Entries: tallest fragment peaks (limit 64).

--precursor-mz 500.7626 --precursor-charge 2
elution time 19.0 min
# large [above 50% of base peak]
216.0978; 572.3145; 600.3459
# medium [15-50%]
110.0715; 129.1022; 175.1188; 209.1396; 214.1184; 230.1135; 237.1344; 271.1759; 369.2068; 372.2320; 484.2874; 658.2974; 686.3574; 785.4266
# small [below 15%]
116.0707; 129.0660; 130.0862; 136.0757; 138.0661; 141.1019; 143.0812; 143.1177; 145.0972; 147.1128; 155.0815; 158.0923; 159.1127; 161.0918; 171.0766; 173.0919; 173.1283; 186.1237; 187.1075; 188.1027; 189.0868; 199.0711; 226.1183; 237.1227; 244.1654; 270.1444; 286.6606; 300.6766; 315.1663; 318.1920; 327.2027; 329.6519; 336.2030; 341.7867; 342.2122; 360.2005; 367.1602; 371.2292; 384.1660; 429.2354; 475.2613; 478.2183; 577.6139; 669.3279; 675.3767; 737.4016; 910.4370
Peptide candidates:
#1 TNVNPGSVGR (confidence 99%)
Calculated monoisotopic mass: 999.5098 Da
Precursor error: +0.9 ppm
Explained intensity: 34%
Observed mass: 999.511 Da
Assigned peaks:
ion	m/z
y1	175.1188
y5	475.2613
y6	572.3145
y6 2+	286.6606
y7	686.3574
y8	785.4266
b2	216.0978
b3	315.1663
y1-NH3	158.0923
y7-NH3	669.3279
b2-NH3	199.0711
a2	188.1027

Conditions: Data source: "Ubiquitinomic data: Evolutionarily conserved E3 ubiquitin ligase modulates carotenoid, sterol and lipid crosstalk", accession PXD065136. The sample material stems from Phaffia rhodozyma. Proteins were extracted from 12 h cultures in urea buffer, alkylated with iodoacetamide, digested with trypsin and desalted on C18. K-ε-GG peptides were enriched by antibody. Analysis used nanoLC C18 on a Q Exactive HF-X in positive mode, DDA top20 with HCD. Sample conditions: strain: CBS 6938; material: cells; time: 12 h culture; extract: K-ε-GG ubiquitin remnant peptide enrichment. enzyme=trypsin. Fragment spectra were generated by HCD and measured on Q Exactive HF-X.